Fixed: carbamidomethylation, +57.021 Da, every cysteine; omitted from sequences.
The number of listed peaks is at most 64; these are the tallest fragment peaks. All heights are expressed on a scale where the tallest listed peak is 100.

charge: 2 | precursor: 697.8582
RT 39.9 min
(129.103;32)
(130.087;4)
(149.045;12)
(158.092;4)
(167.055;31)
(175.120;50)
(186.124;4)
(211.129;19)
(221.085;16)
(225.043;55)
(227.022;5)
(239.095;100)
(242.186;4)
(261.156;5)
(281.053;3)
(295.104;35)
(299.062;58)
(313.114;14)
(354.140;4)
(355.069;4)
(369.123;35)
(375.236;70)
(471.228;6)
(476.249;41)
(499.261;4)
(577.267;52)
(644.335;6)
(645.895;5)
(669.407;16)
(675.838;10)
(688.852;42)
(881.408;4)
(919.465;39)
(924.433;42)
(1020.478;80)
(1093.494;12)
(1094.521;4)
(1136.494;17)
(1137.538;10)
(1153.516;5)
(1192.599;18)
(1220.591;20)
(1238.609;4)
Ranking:
1) KLPDFQPGDTVR with a sodium ion in place of a proton (+21.982 Da) (unlocalised), weak, 40%
Ion assignments:
(129.103;32) unassigned
(130.087;4) unassigned
(149.045;12) unassigned
(158.092;4) y1-NH3
(167.055;31) unassigned
(175.120;50) y1
(186.124;4) unassigned
(211.129;19) unassigned
(221.085;16) unassigned
(225.043;55) unassigned
(227.022;5) unassigned
(239.095;100) unassigned
(242.186;4) b2
(261.156;5) unassigned
(281.053;3) unassigned
(295.104;35) unassigned
(299.062;58) unassigned
(313.114;14) unassigned
(354.140;4) unassigned
(355.069;4) unassigned
(369.123;35) unassigned
(375.236;70) y3
(471.228;6) unassigned
(476.249;41) b4
(499.261;4) unassigned
(577.267;52) y10++
(644.335;6) y6
(645.895;5) unassigned
(669.407;16) unassigned
(675.838;10) unassigned
(688.852;42) parent-H2O++
(881.408;4) unassigned
(919.465;39) y8
(924.433;42) unassigned
(1020.478;80) b9
(1093.494;12) unassigned
(1094.521;4) unassigned
(1136.494;17) y10-NH3
(1137.538;10) unassigned
(1153.516;5) y10
(1192.599;18) a11
(1220.591;20) b11
(1238.609;4) unassigned

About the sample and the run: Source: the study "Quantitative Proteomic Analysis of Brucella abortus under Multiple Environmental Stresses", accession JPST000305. Species sampled: Brucella abortus. Digestion enzyme: trypsin. Mass spectrometer used: Q Exactive.